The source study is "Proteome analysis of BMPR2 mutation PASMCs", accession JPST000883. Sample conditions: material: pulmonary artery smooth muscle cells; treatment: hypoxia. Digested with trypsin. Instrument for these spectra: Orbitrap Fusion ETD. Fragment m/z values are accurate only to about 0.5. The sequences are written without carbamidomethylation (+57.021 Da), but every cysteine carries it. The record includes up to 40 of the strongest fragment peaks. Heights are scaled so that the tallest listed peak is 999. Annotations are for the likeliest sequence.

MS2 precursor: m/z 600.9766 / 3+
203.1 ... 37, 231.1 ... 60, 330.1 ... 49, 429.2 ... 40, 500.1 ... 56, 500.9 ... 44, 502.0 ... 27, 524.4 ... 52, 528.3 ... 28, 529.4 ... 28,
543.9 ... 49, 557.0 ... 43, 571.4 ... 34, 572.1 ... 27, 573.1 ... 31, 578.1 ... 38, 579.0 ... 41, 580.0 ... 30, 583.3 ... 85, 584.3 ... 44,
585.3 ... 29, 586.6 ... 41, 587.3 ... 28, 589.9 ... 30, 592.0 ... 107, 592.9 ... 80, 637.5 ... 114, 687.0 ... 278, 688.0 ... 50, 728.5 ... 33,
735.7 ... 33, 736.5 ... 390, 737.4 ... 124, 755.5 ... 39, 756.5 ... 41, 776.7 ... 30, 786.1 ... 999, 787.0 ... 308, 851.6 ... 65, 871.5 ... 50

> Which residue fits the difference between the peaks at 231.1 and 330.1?
Subtraction gives 99.0, which matches the residue mass of valine (V) (99.1).

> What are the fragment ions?
y8 871.5, y12^2 637.5, y13^2 687.0, y14^2 736.5, y15^2 786.1, y16^2 851.6, b2 231.1, b3 330.1, b4 429.2, b5 528.3, a2 203.1

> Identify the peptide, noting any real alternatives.
VMVVVTDGESHDGSKLK
How sure: near certain, 99%

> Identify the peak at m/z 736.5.
That peak, m/z 736.5, is y14^2: the last 14 residues (VVTDGESHDGSKLK), charge 2+.

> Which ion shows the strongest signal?
That peak, m/z 786.1, is y15^2: the last 15 residues (VVVTDGESHDGSKLK), charge 2+.

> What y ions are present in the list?
y8, y12, y13, y14, y15 and y16.